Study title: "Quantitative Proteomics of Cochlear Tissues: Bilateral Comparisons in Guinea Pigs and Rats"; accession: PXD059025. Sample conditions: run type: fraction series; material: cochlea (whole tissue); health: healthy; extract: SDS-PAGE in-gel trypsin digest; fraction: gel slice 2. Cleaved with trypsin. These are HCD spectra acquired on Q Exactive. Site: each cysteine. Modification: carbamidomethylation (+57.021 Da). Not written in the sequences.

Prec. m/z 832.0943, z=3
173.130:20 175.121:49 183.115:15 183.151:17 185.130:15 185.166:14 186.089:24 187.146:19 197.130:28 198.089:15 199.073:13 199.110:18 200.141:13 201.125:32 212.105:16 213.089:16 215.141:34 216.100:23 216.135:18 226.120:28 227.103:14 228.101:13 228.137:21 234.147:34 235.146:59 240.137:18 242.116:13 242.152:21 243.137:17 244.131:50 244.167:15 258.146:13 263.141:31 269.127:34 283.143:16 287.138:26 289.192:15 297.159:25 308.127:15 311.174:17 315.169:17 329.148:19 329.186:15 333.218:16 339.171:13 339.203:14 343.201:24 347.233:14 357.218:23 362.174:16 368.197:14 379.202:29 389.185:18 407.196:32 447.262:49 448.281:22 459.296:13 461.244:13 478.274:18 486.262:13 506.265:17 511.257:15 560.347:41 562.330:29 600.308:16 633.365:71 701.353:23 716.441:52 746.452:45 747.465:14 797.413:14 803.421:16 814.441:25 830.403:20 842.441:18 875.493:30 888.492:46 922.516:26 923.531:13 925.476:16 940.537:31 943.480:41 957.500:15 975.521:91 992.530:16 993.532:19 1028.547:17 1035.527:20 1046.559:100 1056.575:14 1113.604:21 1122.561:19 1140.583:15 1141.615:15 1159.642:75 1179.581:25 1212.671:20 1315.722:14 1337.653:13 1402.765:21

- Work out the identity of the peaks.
  633.365 y6; 746.452 y7; 943.480 b9; 269.127 internal-ANT-H2O; 234.147 y2; 263.141 b5-H2O 2+; 875.493 y8; 562.330 y5; 287.138 internal-ANT; 1179.581 y11; 814.441 b8; 216.100 internal-GTG; 701.353 b7; 448.281 y4; 1035.527 y9; 1122.561 y10; 216.135 y2-H2O; 311.174 internal-NTL-H2O; 925.476 b9-H2O; 198.089 internal-GTG-H2O; 329.186 internal-NTL; 1140.583 b11-NH3; 347.233 y3; 1056.575 b10; 797.413 b8-NH3; 486.262 b4; 1337.653 y13

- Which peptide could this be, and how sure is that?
  IKEDGTGIELTGTGSCEIANTLSK (98%)

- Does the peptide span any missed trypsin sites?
  Number missed: 1, directly after K2.

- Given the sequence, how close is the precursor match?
  The calculated m/z comes out at 832.0829, for an error of +13.7 ppm.

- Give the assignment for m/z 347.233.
  Ion: y3. m/z: 347.233. Corresponds to the last 3 residues (LSK), charge 1+.